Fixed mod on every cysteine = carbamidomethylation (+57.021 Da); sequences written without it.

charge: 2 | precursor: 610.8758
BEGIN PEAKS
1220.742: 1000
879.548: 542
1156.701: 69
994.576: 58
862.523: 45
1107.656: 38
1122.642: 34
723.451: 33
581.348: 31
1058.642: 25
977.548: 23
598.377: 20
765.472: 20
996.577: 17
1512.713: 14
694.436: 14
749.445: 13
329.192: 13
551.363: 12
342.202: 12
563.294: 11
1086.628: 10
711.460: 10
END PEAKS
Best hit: IIDPAILRPGR
Reliability: 55%
Other possibilities: ILDPALLRPGR (20%); LLDPALLRPGR (20%)
Leucine and isoleucine cannot be told apart here.
Fragment annotation (top candidate):
mz,ion
329.192,y_3
598.377,y_5
711.460,y_6
879.548,y_8
994.576,y_9
1107.656,y_10
342.202,b_3
581.348,y_5-NH3
694.436,y_6-NH3
765.472,y_7-NH3
862.523,y_8-NH3
977.548,y_9-NH3
1220.742,p
551.363,internal-PAILR

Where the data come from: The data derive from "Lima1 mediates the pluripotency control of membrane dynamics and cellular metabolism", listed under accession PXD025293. Source organism: Mus musculus. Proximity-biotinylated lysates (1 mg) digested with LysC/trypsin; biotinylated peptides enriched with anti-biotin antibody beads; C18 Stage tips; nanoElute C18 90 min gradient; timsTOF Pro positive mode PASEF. Sample details: treatment: proximity-dependent biotinylation of Lima1 interactors; extract: anti-biotin antibody enrichment of biotinylated peptides. The proteins had been digested by trypsin. The spectra were recorded on timsTOF Pro. Peaks come from MaxQuant's processed lists, in which most multiply charged fragments are given as 1+.